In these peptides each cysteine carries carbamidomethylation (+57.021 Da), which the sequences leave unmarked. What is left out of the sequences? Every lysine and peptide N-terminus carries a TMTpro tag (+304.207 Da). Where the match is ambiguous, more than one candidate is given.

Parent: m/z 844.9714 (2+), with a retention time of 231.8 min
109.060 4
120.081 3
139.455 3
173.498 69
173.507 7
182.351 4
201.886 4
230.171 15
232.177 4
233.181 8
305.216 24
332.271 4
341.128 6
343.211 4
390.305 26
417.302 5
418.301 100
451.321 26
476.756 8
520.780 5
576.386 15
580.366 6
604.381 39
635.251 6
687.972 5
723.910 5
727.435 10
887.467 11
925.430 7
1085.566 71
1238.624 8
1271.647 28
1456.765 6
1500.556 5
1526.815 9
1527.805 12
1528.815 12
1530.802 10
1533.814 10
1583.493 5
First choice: LWPTCFEK, probability 0.99
PTMs: only the fixed ones | Molecular formula: C67[13C]14H123N13[15N]4O19S | Precursor mass error: +1.7 ppm | Matched intensity: 61% | Bonds covered: 6 of 7 | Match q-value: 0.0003
Identified fragments: y1 451.321, y2 580.366, y3 727.435, y4 887.467, y6 1085.566, y7 1271.647, b1 418.301, b2 604.381, b7 1238.624, a1 390.305, a2 576.386, int PTCFE 635.251, immonium F 120.081, intact tag 305.216

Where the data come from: Sampled organism(s): Mus musculus. Proteins were digested with trypsin. For these measurements the instrument was Orbitrap Fusion and fragmentation was done by HCD.